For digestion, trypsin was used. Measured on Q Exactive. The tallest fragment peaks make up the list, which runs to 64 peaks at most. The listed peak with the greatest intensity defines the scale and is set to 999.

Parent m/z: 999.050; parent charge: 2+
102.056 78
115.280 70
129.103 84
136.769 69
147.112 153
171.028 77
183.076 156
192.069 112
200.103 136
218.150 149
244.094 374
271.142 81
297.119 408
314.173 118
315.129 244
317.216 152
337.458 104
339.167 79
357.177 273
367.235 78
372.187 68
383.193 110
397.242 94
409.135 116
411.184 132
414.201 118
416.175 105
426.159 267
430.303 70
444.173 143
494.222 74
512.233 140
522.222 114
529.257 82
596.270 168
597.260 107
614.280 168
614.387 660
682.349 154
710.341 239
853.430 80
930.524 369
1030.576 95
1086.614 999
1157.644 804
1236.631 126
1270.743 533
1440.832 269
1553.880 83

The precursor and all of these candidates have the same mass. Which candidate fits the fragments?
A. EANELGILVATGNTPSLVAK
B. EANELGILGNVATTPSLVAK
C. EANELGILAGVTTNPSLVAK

C, namely EANELGILAGVTTNPSLVAK. In terms of matched b and y ions, the counts are 11 for A, 11 for B and 13 for C.

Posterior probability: 99%
Fragment ions:
1086.61  y11
1157.64  y12
614.39  y6
1270.74  y13
297.12  b3-H2O
244.09  internal NE
930.52  y9
357.18  internal NEL
1440.83  y15
426.16  b4-H2O
315.13  b3
710.34  b7-NH3
614.28  b6
596.27  b6-H2O
183.08  b2-H2O
147.11  y1
317.22  y3
218.15  y2
444.17  b4
414.20  internal NELG
597.26  b6-NH3
416.18  a4
397.24  internal PSLV
129.10  y1-H2O
339.17  internal NEL-H2O
102.06  a1
430.30  y4